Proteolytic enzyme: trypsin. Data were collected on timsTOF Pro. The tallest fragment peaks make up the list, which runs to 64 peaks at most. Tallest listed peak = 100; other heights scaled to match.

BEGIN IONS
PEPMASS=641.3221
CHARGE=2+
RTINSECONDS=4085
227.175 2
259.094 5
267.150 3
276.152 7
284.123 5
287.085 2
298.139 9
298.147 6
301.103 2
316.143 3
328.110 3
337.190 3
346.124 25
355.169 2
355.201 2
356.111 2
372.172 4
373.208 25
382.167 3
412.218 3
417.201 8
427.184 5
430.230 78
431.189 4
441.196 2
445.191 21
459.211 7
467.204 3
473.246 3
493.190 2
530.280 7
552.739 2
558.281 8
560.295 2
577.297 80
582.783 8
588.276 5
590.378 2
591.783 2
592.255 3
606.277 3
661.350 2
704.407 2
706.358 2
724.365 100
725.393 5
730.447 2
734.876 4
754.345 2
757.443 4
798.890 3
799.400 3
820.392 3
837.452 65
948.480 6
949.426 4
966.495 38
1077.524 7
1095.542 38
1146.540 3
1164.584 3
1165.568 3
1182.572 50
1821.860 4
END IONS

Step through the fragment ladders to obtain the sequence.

Charge 2+ and m/z 641.3221 put the neutral mass of the precursor at 1280.630 Da.

Here is the y series, read from the C-terminus and starting from water plus a proton (19.018):
y2 276.152: +257.134 = a gap, perhaps A + W, or E + K, or R + T
y3 373.208: +97.056 = P
y4 430.230: +57.022 = G
y5 577.297: +147.067 = F
y6 724.365: +147.068 = F
y7 837.452: +113.087 = L/I
y8 966.495: +129.043 = E
y9 1095.542: +129.047 = E
y10 1182.572: +87.030 = S
From the final y ion to the whole peptide (MH+): 99.06 = V

b-ion series, N-terminus onward, starting at 1.007 (a proton):
b ion 445.191: +444.184 = a stretch of undetermined residues
b ion 558.281: +113.090 = L/I

That gives VSEELFFGP[gap 257.134]; these steps do not settle the rest. Mass does not tell L from I, so L stands for either.

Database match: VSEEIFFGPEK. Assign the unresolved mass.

Gap 257.134 -> EK (257.138)
The peptide's calculated mass is 1280.629 Da.

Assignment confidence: 99%
Identified fragments: EE internal (259.094), y2 (276.152), GPE internal (284.123), b3-H2O (298.139), SEE internal (346.124), y3-H2O (355.201), y3 (373.208), y4-H2O (412.218), a4 (417.201), b4-H2O (427.184), y4 (430.230), b4 (445.191), SEEI internal (459.211), a5 (530.280), b5 (558.281), y5 (577.297), y10-H2O++ (582.783), y10++ (591.783), y6-H2O (706.358), y6 (724.365), y7 (837.452), y8-H2O (948.480), y8 (966.495), y9-H2O (1077.524), y9 (1095.542), y10 (1182.572)